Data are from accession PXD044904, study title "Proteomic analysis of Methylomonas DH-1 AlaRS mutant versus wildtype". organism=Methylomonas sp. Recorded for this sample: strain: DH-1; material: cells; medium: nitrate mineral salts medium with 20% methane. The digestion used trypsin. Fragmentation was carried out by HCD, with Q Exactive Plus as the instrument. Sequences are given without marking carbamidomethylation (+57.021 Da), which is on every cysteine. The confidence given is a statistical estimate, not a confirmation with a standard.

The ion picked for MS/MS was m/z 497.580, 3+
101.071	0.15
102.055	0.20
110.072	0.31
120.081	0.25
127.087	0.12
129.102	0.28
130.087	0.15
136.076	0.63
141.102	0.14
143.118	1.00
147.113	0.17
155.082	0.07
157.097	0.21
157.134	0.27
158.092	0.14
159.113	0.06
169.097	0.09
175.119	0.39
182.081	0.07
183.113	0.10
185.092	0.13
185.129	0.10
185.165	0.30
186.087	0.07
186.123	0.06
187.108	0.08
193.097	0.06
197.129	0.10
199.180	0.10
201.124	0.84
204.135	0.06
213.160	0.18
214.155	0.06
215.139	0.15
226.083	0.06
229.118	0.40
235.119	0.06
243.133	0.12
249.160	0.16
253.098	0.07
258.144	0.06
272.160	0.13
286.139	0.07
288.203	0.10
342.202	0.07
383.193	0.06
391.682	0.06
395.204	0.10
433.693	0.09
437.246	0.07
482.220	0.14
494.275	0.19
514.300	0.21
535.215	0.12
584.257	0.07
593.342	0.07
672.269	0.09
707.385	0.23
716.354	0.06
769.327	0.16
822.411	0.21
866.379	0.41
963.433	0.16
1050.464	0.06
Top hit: VELVSPPPHHDTY (99%)
Mods: none
Theoretical neutral mass: 1489.7201 Da
Explained intensity: 35%
Neutral mass: 1489.718 Da
Termini: one end was not made by the enzyme
Order not fixed by the main ion series: V1-E2, H10-T12
Assigned peaks:
| m/z | ion |
|---|---|
| 201.12 | a2 |
| 136.08 | imm(Y) |
| 866.38 | y7 |
| 229.12 | b2 |
| 110.07 | imm(H) |
| 102.06 | imm(E) |
| 769.33 | y6 |
| 963.43 | y8 |
| 482.22 | y8 2+ |
| 535.22 | y4 |
| 672.27 | y5 |
| 433.69 | y7 2+ |
| 584.26 | internal PPHHD |
| 182.08 | y1 |
| 342.20 | b3 |
| 1050.46 | y9 |